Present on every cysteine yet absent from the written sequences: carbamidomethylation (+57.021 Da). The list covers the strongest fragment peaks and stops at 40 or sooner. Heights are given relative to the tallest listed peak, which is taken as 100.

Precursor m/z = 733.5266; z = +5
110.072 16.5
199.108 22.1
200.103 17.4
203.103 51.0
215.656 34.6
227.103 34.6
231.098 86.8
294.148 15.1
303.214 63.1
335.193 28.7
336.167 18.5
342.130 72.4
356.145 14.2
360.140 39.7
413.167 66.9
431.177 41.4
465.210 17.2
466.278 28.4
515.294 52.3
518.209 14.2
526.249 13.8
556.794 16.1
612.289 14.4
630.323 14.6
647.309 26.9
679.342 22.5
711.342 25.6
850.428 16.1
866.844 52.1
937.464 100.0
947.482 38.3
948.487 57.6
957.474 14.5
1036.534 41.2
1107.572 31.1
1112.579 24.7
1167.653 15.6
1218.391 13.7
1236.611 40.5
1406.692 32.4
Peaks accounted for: 303.21 = y2; 515.29 = y4; 630.32 = y5; 866.84 = y15²⁺; 947.48 = b9; 647.31 = b12²⁺; 1406.69 = b13; 957.47 = b18-H2O²⁺; 342.13 = internal PED; 356.15 = internal PEE; 413.17 = internal PEDA; 526.25 = internal PEDAI; 110.07 = imm. H
Possible sequences:
#1 M[Oxidation]LPHAPGVQM[Oxidation]QAIPEDAIPEESGDEDEDDPDKR (prob. 60%)

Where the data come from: Sample details: material: SDS-PAGE gel band of immunoprecipitate; treatment: immunoprecipitation with monoclonal antibody; extract: antibody pull-down, in-gel digest. The proteins had been digested by trypsin. Fragmentation was carried out by HCD.